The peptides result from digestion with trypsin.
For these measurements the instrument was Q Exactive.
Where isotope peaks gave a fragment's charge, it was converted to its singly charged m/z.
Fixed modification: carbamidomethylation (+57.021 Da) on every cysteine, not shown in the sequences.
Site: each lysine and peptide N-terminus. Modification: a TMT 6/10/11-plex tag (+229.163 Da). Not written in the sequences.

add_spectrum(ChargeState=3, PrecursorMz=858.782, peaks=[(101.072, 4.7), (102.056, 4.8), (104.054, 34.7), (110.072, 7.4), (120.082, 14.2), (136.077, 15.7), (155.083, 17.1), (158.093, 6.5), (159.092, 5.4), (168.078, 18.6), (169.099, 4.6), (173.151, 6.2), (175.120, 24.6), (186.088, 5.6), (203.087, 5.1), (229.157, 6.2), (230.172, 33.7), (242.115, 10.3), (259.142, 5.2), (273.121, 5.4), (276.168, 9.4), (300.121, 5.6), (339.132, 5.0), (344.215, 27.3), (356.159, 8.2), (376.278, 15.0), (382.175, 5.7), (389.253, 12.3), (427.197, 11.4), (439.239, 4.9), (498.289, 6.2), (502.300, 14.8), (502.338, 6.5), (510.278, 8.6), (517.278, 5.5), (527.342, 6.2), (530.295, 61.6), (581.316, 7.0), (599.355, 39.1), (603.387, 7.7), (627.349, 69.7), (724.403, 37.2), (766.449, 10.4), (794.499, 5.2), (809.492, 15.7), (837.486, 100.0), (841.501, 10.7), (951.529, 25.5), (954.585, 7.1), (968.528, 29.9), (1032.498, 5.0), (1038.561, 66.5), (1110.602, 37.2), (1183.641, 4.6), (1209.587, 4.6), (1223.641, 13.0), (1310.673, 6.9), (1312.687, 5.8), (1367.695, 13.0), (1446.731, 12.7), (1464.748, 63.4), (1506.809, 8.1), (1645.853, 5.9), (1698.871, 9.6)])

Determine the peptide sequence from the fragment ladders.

The neutral mass calculated from the precursor m/z 858.782 and charge 3+ is 2573.324 Da.

For the y series, read from the C-terminus and start from water plus a proton (19.018):
y1 175.120: +156.102 = R
y2 276.168: +101.048 = T
y3 389.253: +113.085 = L/I
y4 502.338: +113.085 = L/I
y5 603.387: +101.049 = T
y6 766.449: +163.062 = Y
y8 951.529: +185.080 = a gap that may be A + N, or G + Q (this step gives no order)
y9 1038.561: +87.032 = S
y11 1223.641: +185.080 = a gap that may be A + N, or G + Q (this step gives no order)
y12 1310.673: +87.032 = S
y13 1367.695: +57.022 = G
y14 1464.748: +97.053 = P
End of the y ladder to MH+: 1109.58 = a gap (residues unknown)

b ladder from the N-terminus, baseline proton = 1.007:
b1 344.215: +343.208 = N with the terminal +229.16
b2 530.295: +186.080 = W
b3 627.349: +97.054 = P
b4 724.403: +97.054 = P
b5 837.486: +113.083 = L/I
b6 968.528: +131.042 = M
b8 1110.602: +142.074 = maybe A + A

So far the sequence reads NWPPLM[gap 142.074]PGS[gap 185.080]S[gap 185.080]YTLLTR, with masses in place of the unread parts. Read L as L or I.

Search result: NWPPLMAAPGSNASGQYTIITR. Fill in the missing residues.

142.074 = AA (calculated 142.074)
185.080 = NA (calculated 185.080)
185.080 = GQ (calculated 185.080)
The peptide's calculated mass is 2573.326 Da.

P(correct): 99%
Fragment matches: b5 at 837.486 | b3 at 627.349 | y9 at 1038.561 | y14 at 1464.748 | b2 at 530.295 | a3 at 599.355 | b8 at 1110.602 | b4 at 724.403 | Imm-M at 104.054 | intact tag at 230.172 | b6 at 968.528 | b1 at 344.215 | y8 at 951.529 | y1 at 175.120 | internal PG at 155.083 | Imm-Y at 136.077 | a5 at 809.492 | a2 at 502.300 | y11 at 1223.641 | y13 at 1367.695 | y14-H2O at 1446.731 | y3 at 389.253 | internal PGSNA at 427.197 | y6 at 766.449 | internal PGS at 242.115 | y2 at 276.168 | internal PPLMA at 510.278 | internal PGSN at 356.159 | y5 at 603.387 | internal PPLMAA at 581.316 | y12 at 1310.673 | y4 at 502.338 | y1-NH3 at 158.093 | internal NA at 186.088 | internal SNA at 273.121 | Imm-W at 159.092 | y2-NH3 at 259.142 | internal MA at 203.087 | internal PPLM at 439.239 | Imm-Q at 101.072 | internal AP at 169.099